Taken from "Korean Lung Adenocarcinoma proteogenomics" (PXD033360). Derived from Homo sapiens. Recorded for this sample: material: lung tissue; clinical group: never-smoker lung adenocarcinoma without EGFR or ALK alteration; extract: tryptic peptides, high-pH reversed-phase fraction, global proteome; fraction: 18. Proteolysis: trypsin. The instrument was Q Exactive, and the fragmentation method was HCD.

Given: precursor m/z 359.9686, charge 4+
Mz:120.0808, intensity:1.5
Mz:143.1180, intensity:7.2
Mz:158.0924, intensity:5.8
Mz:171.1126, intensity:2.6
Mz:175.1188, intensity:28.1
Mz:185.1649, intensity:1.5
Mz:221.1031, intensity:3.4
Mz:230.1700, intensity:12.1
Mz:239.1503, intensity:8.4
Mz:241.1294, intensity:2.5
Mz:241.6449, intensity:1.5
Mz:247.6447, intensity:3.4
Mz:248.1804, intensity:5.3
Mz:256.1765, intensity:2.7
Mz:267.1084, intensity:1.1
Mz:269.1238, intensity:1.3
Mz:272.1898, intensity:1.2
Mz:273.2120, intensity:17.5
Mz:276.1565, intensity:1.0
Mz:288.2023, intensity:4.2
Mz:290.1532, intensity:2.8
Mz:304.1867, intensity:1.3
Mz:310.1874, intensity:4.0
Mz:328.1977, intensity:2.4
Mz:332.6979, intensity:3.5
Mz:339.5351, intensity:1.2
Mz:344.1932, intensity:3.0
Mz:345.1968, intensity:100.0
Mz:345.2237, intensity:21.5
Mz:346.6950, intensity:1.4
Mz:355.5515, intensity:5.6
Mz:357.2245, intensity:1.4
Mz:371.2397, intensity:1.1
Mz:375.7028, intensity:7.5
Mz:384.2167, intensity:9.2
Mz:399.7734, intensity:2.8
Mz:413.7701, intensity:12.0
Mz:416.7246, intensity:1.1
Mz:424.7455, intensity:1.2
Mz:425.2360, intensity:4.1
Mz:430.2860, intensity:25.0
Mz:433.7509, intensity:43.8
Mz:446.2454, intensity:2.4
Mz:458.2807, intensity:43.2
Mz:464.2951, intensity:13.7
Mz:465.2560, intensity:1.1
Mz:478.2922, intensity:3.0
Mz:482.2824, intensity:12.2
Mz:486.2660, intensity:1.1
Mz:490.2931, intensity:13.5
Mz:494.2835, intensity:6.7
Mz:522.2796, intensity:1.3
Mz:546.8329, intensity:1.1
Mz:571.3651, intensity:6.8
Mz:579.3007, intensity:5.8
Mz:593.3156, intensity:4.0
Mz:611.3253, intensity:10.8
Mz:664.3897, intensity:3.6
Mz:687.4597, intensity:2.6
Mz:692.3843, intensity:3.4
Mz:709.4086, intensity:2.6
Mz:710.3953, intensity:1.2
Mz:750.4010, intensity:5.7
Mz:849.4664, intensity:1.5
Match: (+229.16)-DLIVREHGIR - firm
Modifications: a TMT 6/10/11-plex tag on the N-terminus; Monoisotopic mass: 1435.8462 Da; Mass error: -0.7 ppm; Bond coverage: 9 of 9; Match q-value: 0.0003; Protein match: Epiplakin (EPPK1, P58107); Measured neutral mass: 1435.845 Da
Peak identities: y1 (175.12); y2 (288.20); y3 (345.22); y4 (482.28); y4(2+) (241.64); y5 (611.33); y6(2+) (384.22); y7(2+) (433.75); y8(2+) (490.29); y9(2+) (546.83); b1 (345.20); b2 (458.28); b3 (571.37); b5(2+) (413.77); b6(2+) (478.29); y1-17 (158.09); y3-17 (328.20); y4-17 (465.26); y5-18 (593.32); y6-17 (750.40); y6-17(2+) (375.70); y7-17 (849.47); y7-18(2+) (424.75); y7-17(2+) (425.24); a2 (430.29); GI-28 internal (143.12); GI internal (171.11); VR internal (256.18); EH internal (267.11); VREH internal (522.28); cleaved tag (230.17)